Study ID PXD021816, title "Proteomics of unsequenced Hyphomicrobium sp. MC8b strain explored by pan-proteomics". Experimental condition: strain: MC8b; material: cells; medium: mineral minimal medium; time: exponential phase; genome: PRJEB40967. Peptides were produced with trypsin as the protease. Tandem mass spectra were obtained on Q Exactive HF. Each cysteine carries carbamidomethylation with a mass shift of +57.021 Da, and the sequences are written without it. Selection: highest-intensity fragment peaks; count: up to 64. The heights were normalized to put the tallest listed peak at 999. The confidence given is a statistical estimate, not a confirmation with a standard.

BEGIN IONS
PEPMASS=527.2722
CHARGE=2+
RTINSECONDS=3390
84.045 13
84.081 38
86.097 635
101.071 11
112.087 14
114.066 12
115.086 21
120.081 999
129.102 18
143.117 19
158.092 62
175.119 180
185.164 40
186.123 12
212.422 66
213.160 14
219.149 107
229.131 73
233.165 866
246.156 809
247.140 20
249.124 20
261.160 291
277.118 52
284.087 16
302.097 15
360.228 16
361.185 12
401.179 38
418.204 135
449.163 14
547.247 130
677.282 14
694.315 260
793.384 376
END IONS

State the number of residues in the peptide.
The peptide has 9 residues.

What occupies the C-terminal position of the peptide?
The residue is arginine (R).

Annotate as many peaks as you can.
175.119,y1
246.156,y2
361.185,y3
418.204,y4
547.247,y5
694.315,y6
793.384,y7
261.160,b2
360.228,b3
158.092,y1-NH3
229.131,y2-NH3
401.179,y4-NH3
233.165,a2
185.164,internal IV-CO
213.160,internal IV
249.124,internal FE-CO
277.118,internal FE
284.087,internal EGD-H2O
302.097,internal EGD
84.045,imm(E-H2O)
86.097,imm(L/I)
112.087,imm(R-NH3)
120.081,imm(F)

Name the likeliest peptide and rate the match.
FIVFEGDAR
Confidence: almost certain
Alternative assignments: -

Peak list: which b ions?
b2 and b3.